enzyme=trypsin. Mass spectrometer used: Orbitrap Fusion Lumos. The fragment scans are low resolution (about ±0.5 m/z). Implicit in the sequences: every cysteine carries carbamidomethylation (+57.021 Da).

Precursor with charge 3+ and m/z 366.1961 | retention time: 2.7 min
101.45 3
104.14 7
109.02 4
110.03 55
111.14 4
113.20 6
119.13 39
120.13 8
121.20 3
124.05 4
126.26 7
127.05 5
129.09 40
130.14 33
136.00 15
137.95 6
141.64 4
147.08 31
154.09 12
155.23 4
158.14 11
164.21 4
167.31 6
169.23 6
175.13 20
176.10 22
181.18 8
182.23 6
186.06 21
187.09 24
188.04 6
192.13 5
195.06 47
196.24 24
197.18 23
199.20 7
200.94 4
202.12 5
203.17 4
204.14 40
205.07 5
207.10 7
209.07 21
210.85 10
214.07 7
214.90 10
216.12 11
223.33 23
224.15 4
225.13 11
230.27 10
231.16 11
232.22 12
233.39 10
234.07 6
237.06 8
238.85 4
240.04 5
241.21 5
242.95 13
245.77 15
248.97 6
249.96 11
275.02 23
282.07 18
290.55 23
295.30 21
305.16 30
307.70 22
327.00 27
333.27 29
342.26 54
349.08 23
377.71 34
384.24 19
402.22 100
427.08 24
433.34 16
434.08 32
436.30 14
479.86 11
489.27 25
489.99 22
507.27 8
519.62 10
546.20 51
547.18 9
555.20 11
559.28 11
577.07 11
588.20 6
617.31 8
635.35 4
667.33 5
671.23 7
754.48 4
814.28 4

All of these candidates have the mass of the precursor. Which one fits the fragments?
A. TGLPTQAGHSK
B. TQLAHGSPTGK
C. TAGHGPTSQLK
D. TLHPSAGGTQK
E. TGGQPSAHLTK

B fits best.

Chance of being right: 0.99
Fragment matches: 110.03 is imm H | 129.09 is y1-H2O | 147.08 is y1 | 186.06 is y2-H2O | 187.09 is y2-NH3 | 202.12 is a2 | 204.14 is y2 | 305.16 is y3 | 342.26 is y7 2+ | 377.71 is y8 2+ | 384.24 is y4-H2O | 402.22 is y4 | 434.08 is y9 2+ | 489.27 is y5 | 546.20 is y6 | 547.18 is y6 isotope | 754.48 is y8